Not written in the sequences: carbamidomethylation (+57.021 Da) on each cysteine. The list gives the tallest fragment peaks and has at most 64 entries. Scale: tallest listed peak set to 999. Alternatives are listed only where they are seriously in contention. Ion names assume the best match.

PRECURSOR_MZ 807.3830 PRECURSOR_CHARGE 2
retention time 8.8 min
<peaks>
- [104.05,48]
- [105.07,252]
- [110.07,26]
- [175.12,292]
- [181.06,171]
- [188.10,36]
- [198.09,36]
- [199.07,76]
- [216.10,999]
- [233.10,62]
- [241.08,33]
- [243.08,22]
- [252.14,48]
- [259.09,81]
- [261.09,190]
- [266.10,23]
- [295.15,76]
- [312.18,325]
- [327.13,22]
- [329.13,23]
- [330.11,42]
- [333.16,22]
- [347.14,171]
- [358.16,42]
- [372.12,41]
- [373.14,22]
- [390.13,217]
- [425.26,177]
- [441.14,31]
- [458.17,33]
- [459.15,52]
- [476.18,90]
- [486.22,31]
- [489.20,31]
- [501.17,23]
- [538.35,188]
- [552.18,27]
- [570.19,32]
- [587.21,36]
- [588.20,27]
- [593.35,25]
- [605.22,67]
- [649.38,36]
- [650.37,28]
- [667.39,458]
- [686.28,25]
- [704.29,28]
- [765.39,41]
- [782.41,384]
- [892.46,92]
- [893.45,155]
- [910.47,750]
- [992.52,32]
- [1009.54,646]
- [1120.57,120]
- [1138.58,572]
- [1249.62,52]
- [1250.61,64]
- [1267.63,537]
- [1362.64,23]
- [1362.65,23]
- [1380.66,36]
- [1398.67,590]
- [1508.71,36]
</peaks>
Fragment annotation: 216.10 -> b2; 910.47 -> y7; 1009.54 -> y8; 1398.67 -> y11; 1138.58 -> y9; 1267.63 -> y10; 667.39 -> y5; 782.41 -> y6; 312.18 -> y2; 175.12 -> y1; 390.13 -> internal-MEE; 261.09 -> internal-ME; 538.35 -> y4; 425.26 -> y3; 347.14 -> b3; 893.45 -> y7-17; 1120.57 -> y9-18; 892.46 -> y7-18; 476.18 -> b4; 259.09 -> internal-EE; 199.07 -> b2-17; 295.15 -> y2-17; 605.22 -> b5; 1250.61 -> y10-17; 233.10 -> internal-ME-28; 1249.62 -> y10-18; 459.15 -> b4-17; 104.05 -> immonium M; 330.11 -> b3-17; 358.16 -> internal-EEV; 765.39 -> y6-17; 372.12 -> internal-MEE-18; 587.21 -> b5-18; 1508.71 -> y12-18; 198.09 -> b2-18; 188.10 -> a2; 1380.66 -> y11-18; 649.38 -> y5-18; 458.17 -> b4-18; 241.08 -> internal-EE-18; 992.52 -> y8-17; 486.22 -> internal-EEVQ; 704.29 -> b6; 588.20 -> b5-17; 110.07 -> immonium H; 686.28 -> b6-18; 329.13 -> b3-18; 243.08 -> internal-ME-18
Interpretation: SQMEEVQDELIHR [99%]
PTMs: none | Theoretical neutral mass: 1612.7515 Da | Observed mass: 1612.751 Da

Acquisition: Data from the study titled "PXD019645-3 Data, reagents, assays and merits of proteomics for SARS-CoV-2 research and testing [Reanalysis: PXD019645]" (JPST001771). Sample details: material: cells. Peptides were generated by digestion with trypsin. These spectra were measured on Orbitrap Fusion Lumos.